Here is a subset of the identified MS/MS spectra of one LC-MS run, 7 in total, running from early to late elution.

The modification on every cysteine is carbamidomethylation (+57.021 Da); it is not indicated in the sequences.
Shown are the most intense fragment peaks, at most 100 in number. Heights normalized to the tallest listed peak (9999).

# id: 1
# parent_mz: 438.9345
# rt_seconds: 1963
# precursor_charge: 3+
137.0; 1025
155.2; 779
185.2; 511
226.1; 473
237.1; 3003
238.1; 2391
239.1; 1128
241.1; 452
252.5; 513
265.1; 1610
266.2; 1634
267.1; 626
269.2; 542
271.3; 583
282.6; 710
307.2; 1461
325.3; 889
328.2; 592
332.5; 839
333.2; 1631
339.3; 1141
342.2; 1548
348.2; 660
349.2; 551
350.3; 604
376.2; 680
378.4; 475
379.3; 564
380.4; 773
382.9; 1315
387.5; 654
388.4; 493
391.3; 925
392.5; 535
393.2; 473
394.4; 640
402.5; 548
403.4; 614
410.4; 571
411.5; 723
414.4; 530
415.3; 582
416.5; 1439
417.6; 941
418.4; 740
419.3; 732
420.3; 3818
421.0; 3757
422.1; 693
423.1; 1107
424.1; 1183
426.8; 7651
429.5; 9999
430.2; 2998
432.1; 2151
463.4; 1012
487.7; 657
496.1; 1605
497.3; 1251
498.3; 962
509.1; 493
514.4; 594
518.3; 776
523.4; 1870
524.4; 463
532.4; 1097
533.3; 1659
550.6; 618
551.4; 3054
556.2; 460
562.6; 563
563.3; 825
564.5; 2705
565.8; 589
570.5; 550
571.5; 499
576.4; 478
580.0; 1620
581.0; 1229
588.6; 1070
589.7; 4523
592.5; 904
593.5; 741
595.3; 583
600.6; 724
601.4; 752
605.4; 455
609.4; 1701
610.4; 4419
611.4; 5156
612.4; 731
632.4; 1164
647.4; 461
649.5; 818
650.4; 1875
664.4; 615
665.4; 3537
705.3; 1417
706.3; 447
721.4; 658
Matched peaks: 155.2 = y(1) +K(+8), 348.2 = y(3) +GK(+8), 463.4 = y(4) +D, 564.5 = y(5) +T, 665.4 = y(6) +T, 333.2 = y(6)++, 382.9 = y(7)++ +V, 496.1 = y(9)++ +LL, 589.7 = y(11)++ +GM, 325.3 = b(3) +K(+8)GM, 551.4 = b(5) +LL, 650.4 = b(6) +V, 426.8 = b(8)++ +TT, 307.2 = b(3)-H2O, 420.3 = b(4)-H2O, 533.3 = b(5)-H2O
Call: K(+8)GMLLVTTDGK(+8)K(+8)
Certainty: confident, 99%
Lower-ranked matches: none found
Molecular formula: C38[13C]18H103N9[15N]6O17S | Backbone bonds with an ion: 8 of 11 | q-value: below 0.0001 | Protein: Uncharacterized protein (NWMN_0585, A0A0H3KET4) | Order not shown by the fragments: G2-M3, G10-K11

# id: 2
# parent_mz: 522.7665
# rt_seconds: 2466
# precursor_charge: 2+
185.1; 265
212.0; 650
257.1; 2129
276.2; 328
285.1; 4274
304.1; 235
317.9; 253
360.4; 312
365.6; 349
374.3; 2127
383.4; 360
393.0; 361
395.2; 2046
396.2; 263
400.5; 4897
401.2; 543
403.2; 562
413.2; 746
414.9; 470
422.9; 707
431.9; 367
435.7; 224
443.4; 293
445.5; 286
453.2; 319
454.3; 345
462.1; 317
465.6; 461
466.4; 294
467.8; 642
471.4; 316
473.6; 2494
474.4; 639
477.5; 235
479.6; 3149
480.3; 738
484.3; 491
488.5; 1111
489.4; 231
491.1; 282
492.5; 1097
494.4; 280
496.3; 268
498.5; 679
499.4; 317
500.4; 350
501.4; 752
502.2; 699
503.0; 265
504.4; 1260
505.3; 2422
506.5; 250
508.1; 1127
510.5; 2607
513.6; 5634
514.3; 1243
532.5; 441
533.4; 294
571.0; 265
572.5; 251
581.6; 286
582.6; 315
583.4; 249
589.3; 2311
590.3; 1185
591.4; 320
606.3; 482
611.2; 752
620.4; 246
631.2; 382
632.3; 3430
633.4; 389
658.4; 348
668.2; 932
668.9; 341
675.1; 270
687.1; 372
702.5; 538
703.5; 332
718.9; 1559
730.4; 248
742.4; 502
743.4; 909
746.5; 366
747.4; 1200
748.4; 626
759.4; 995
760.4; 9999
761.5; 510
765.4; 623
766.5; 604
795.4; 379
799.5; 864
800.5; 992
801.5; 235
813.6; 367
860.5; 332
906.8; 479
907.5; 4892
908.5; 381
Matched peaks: 185.1 = y(1) +R(+10), 462.1 = y(3) +YN, 632.3 = y(5) +IG, 760.4 = y(6) +Q, 907.5 = y(7) +F, 285.1 = b(2) +HF, 413.2 = b(3) +Q, 746.5 = b(6) +IGY, 860.5 = b(7) +N, 743.4 = y(6)-NH3, 395.2 = b(3)-H2O, 257.1 = a(2), 513.6 = prec-H2O++, 633.4 = y(5) isotope, 761.5 = y(6) isotope, 908.5 = y(7) isotope
Call: HFQIGYNR(+10)
Certainty: confident, 99%
Lower-ranked matches: none found
Molecular formula: C41[13C]6H67N11[15N]4O12 | Backbone bonds with an ion: 6 of 7 | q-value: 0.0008 | Protein: FtsK/SpoIIIE (DNA translocase stage III) family protein (NWMN_1634, A0A0H3K908) | Order not shown by the fragments: I4-G5

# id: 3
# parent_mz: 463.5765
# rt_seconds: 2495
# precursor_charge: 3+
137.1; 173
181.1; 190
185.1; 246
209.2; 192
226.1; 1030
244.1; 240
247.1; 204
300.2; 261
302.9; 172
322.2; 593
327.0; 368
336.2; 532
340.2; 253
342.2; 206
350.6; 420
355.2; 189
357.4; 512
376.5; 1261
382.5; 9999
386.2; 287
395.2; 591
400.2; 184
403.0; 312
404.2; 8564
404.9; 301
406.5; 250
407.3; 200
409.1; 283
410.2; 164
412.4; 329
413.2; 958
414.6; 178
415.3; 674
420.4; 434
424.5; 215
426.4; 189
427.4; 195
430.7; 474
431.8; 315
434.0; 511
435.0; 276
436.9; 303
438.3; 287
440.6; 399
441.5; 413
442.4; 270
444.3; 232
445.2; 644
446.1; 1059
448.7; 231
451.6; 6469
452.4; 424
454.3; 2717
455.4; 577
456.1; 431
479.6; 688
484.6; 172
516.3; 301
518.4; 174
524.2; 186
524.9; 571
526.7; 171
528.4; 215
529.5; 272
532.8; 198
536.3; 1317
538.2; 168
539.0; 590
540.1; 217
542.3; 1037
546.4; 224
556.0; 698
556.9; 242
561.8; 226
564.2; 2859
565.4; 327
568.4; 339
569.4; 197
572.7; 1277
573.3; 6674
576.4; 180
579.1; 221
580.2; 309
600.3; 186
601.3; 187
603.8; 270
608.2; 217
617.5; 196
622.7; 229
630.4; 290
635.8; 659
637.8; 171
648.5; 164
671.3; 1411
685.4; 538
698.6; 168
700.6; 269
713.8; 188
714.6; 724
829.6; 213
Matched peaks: 185.1 = y(1) +R(+10), 300.2 = y(2) +D, 413.2 = y(3) +I, 542.3 = y(4) +E, 671.3 = y(5) +E, 404.2 = y(6)++ +K(+8), 573.3 = y(9)++ +PQI, 382.5 = y(9)+++, 244.1 = b(2) +EN, 226.1 = b(2)-H2O, 536.3 = b(9)-H2O++, 564.2 = b(5)-H2O or y(9)-H2O++
Call: ENPQIK(+8)EEIDR(+10)
Certainty: confident, 99%
Lower-ranked matches: none found
Molecular formula: C45[13C]12H95N11[15N]6O22 | Backbone bonds with an ion: 7 of 10 | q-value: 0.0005 | Protein: Protein RecA (recA, A6QGI4) | Order not shown by the fragments: E1-N2, P3-I5

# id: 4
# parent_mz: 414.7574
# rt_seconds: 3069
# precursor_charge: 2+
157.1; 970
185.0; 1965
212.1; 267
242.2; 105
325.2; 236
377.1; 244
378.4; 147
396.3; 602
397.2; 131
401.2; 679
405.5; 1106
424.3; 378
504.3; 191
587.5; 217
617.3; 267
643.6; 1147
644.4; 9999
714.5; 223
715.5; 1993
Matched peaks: 242.2 = y(2) +GR(+10), 644.4 = y(5) +VR(+10)H, 715.5 = y(6) +A, 587.5 = b(5), 157.1 = a(2), 185.0 = y(1) or b(2), 405.5 = prec-H2O++
Call: LAVR(+10)HGR(+10)
Certainty: probable, 90%
Lower-ranked matches: none found
Molecular formula: C22[13C]12H61N7[15N]8O8 | Backbone bonds with an ion: 3 of 6 | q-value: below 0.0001 | Protein: Uncharacterized protein (NWMN_1190, A0A0H3K7T8) | Order not shown by the fragments: V3-H5, G6-R7

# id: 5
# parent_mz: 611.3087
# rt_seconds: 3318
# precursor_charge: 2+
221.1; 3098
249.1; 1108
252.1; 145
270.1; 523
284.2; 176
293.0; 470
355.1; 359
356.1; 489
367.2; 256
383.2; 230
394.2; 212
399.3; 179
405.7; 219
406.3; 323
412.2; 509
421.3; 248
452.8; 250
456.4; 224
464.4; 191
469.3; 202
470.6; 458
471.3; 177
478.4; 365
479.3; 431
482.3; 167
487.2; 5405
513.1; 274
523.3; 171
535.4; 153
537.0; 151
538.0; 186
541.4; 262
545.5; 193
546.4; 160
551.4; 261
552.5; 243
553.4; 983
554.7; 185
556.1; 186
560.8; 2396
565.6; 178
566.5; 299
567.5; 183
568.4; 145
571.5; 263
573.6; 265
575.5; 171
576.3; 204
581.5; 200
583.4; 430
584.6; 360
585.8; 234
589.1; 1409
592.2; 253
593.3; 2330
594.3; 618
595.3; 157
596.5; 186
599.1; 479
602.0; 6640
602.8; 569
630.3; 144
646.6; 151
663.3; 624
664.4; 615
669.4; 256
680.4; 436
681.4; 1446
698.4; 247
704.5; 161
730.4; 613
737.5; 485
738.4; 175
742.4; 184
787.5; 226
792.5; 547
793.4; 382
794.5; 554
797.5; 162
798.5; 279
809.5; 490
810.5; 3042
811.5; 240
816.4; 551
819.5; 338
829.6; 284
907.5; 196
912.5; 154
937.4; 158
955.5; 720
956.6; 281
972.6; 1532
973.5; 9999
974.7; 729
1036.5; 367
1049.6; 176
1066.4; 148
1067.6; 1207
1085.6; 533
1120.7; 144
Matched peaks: 270.1 = y(2) +DK(+8), 406.3 = y(3) +K(+8), 553.4 = y(4) +F, 681.4 = y(5) +Q, 810.5 = y(6) +E, 973.5 = y(7) +Y, 487.2 = y(7)++, 560.8 = y(8)++ +F, 249.1 = b(2) +TF, 412.2 = b(3) +Y, 541.4 = b(4) +E, 669.4 = b(5) +Q, 816.4 = b(6) +F, 1067.6 = b(8) +K(+8)D, 792.5 = y(6)-H2O, 955.5 = y(7)-H2O, 394.2 = b(3)-H2O, 798.5 = b(6)-H2O, 221.1 = a(2), 602.0 = prec-H2O++, 811.5 = y(6) isotope, 956.6 = y(7)-H2O isotope, 974.7 = y(7) isotope
Call: TFYEQFK(+8)DK(+8)
Certainty: confident, 99%
Lower-ranked matches: none found
Molecular formula: C45[13C]12H80N8[15N]4O17 | Backbone bonds with an ion: 8 of 8 | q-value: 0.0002 | Protein: Xanthine phosphoribosyltransferase (xpt, A6QE68) | Order not shown by the fragments: none

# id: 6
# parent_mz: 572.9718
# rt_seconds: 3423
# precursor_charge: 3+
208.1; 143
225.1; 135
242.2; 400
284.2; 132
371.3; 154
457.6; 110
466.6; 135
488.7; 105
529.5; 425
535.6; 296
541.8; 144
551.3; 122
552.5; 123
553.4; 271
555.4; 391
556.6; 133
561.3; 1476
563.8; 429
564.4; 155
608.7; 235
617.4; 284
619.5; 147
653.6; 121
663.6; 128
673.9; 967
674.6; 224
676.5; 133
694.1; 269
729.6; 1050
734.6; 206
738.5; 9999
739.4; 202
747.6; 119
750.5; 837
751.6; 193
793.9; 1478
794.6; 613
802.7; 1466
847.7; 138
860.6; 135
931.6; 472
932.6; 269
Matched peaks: 734.6 = y(6), 553.4 = y(9)++ +EEL, 617.4 = y(10)++ +Q, 673.9 = y(11)++ +L, 738.5 = y(12)++ +E, 802.7 = y(13)++ +Q, 535.6 = y(13)+++, 242.2 = b(2) +LQ, 729.6 = y(12)-H2O++, 793.9 = y(13)-H2O++ or y(13)-NH3++
Call: LQELQEELANEK(+8)EK(+8)
Certainty: confident, 99%
Lower-ranked matches: none found
Molecular formula: C60[13C]12H121N15[15N]4O28 | Backbone bonds with an ion: 6 of 13 | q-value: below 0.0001 | Protein: Chaperone protein ClpB (clpB, Q99VB5) | Order not shown by the fragments: E6-L8, A9-K14

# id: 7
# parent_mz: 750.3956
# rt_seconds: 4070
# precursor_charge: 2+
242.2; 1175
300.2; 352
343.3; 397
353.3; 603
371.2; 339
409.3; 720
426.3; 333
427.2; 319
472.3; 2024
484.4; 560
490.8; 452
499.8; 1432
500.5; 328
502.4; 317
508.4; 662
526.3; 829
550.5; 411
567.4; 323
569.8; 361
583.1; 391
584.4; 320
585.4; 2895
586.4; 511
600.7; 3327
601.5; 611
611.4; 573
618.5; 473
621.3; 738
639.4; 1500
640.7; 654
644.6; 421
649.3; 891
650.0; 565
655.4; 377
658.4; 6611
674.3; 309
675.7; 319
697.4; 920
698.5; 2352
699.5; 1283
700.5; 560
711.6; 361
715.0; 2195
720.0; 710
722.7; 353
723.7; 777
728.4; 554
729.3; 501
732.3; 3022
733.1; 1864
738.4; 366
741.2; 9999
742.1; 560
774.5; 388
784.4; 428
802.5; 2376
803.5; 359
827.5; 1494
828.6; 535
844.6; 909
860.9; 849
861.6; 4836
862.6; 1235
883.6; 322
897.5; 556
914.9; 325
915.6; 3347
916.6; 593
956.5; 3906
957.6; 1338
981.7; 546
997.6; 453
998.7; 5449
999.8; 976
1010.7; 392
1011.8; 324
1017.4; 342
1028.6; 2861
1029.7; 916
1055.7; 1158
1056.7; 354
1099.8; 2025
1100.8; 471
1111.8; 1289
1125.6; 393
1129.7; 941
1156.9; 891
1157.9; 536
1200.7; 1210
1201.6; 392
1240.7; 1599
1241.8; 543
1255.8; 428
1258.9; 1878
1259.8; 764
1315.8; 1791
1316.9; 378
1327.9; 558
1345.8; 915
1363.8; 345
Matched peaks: 242.2 = y(2) +SK(+8), 371.2 = y(3) +E, 472.3 = y(4) +T, 585.4 = y(5) +L, 698.5 = y(6) +I, 861.6 = y(7) +Y, 998.7 = y(8) +H, 499.8 = y(8)++, 1099.8 = y(9) +T, 1200.7 = y(10) +T, 1315.8 = y(11) +D, 658.4 = y(11)++, 715.0 = y(12)++ +L, 300.2 = b(3) +ALD, 502.4 = b(5) +TT, 639.4 = b(6) +H, 802.5 = b(7) +Y, 915.6 = b(8) +I, 1028.6 = b(9) +L, 1129.7 = b(10) +T, 1345.8 = b(12) +ES, 353.3 = y(3)-H2O, 567.4 = y(5)-H2O, 844.6 = y(7)-NH3, 981.7 = y(8)-NH3, 484.4 = b(5)-H2O, 621.3 = b(6)-H2O, 897.5 = b(8)-H2O, 1010.7 = b(9)-H2O, 1111.8 = b(10)-H2O, 1240.7 = b(11)-H2O, 1327.9 = b(12)-H2O, 611.4 = a(6), 741.2 = prec-H2O++, 586.4 = y(5) isotope, 699.5 = y(6) isotope, 803.5 = b(7) isotope, 862.6 = y(7) isotope, 916.6 = b(8) isotope, 999.8 = y(8) isotope, 1029.7 = b(9) isotope, 1100.8 = y(9) isotope, 1201.6 = y(10) isotope, 1241.8 = b(11)-H2O isotope, 1316.9 = y(11) isotope
Call: ALDTTHYILTESK(+8)
Certainty: confident, 99%
Lower-ranked matches: none found
Molecular formula: C60[13C]6H106N14[15N]2O23 | Backbone bonds with an ion: 12 of 12 | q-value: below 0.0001 | Protein: 2,3-bisphosphoglycerate-dependent phosphoglycerate mutase (gpmA, A6QJQ5) | Order not shown by the fragments: none

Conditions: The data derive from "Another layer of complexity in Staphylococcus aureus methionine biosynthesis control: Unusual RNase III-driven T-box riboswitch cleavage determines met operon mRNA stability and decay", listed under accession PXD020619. This one is from Staphylococcus aureus subsp. aureus str. Newman. The proteins had been digested by trypsin. Fragmentation = CID. Fragment tolerance: 0.5 m/z.